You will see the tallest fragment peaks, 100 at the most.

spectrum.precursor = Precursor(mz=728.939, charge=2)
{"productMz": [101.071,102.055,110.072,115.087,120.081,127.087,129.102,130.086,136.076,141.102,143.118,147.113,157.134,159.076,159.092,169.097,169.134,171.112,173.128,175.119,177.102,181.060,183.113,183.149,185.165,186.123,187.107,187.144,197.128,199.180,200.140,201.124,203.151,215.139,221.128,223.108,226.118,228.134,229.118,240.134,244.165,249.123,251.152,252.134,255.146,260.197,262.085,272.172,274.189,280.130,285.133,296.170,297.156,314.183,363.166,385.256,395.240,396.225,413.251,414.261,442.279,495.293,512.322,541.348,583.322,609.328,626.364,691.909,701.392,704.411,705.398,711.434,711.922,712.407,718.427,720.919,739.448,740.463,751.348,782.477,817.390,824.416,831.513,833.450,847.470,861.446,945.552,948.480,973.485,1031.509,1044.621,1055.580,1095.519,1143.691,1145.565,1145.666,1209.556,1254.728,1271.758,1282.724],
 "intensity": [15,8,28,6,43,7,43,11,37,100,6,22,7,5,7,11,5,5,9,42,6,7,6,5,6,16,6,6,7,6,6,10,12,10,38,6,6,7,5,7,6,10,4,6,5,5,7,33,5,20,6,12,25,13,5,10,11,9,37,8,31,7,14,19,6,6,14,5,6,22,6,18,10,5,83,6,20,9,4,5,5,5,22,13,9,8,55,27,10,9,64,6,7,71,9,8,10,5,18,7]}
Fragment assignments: {"y1": 175.119, "y2": 274.189, "y6": 718.427, "y7": 831.513, "y8": 945.552, "y9": 1044.621, "y10": 1143.691, "y11": 1271.758, "b1": 186.123, "b2": 314.183, "b3": 413.251, "b4": 512.322, "b5": 626.364, "b6": 739.448, "y6-NH3": 701.392, "y11-NH3": 1254.728, "b2-H2O": 296.170, "b2-NH3": 297.156, "b3-H2O": 395.240, "b3-NH3": 396.225, "b4-NH3": 495.293, "b5-NH3": 609.328, "a3": 385.256, "int(QV-CO)": 200.140, "int(QV)": 228.134, "imm Q": 101.071, "imm F": 120.081}
Leading candidate: [+57.0215]-KQVVNIPSFIVR
Reliability: 0.60
Not ruled out: K[+57.0215]QVVNIPSFIVR - 0.30
Source protein: Small ribosomal subunit protein uS4 (RPS9, P46781) | Measured neutral mass: 1455.863 Da

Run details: The sample was sourced from Homo sapiens. Sample conditions: material: anti-Flag immunoprecipitate from whole-cell lysate; extract: Flag affinity pull-down, SDS-PAGE gel bands. The proteins had been digested by trypsin. These are HCD spectra acquired on Q Exactive HF.